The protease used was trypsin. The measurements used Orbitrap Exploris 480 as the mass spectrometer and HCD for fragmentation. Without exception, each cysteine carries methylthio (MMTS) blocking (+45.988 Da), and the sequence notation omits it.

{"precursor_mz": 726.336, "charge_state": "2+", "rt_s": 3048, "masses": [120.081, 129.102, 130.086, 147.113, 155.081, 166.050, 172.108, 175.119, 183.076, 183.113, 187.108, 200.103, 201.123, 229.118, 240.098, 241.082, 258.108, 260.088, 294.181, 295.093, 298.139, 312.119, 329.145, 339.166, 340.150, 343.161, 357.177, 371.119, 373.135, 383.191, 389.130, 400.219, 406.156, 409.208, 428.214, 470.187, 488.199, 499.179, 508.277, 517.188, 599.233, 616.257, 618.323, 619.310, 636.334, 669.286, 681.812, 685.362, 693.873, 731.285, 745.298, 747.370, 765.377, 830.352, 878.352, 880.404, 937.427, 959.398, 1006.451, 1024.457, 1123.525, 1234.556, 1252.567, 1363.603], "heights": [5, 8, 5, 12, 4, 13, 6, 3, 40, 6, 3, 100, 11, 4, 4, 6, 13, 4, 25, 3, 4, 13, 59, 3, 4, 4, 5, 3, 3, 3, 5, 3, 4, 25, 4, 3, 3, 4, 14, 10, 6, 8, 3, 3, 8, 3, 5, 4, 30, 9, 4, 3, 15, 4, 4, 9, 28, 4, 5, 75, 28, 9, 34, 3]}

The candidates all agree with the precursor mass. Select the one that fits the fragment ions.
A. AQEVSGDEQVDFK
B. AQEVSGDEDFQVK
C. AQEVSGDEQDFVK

AQEVSGDEQVDFK (A).

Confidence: high, 99%
Identified fragments:
* 147.113 = y1
* 294.181 = y2
* 409.208 = y3
* 508.277 = y4
* 636.334 = y5
* 765.377 = y6
* 383.191 = y6^2
* 880.404 = y7
* 937.427 = y8
* 1024.457 = y9
* 1123.525 = y10
* 1252.567 = y11
* 200.103 = b2
* 329.145 = b3
* 428.214 = b4
* 129.102 = y1-H2O
* 130.086 = y1-NH3
* 618.323 = y5-H2O
* 619.310 = y5-NH3
* 747.370 = y6-H2O
* 1006.451 = y9-H2O
* 1234.556 = y11-H2O
* 1363.603 = y12-NH3
* 681.812 = y12-H2O^2
* 183.076 = b2-NH3
* 312.119 = b3-NH3
* 669.286 = b7-H2O
* 172.108 = a2
* 400.219 = a4
* 187.108 = internal-VS
* 201.123 = internal-EV-CO
* 229.118 = internal-EV
* 240.098 = internal-QE-H2O
* 258.108 = internal-QE
* 260.088 = internal-SGD
* 339.166 = internal-QEV-H2O
* 343.161 = internal-QVD
* 357.177 = internal-QEV
* 373.135 = internal-DEQ
* 389.130 = internal-SGDE
* 120.081 = imm. F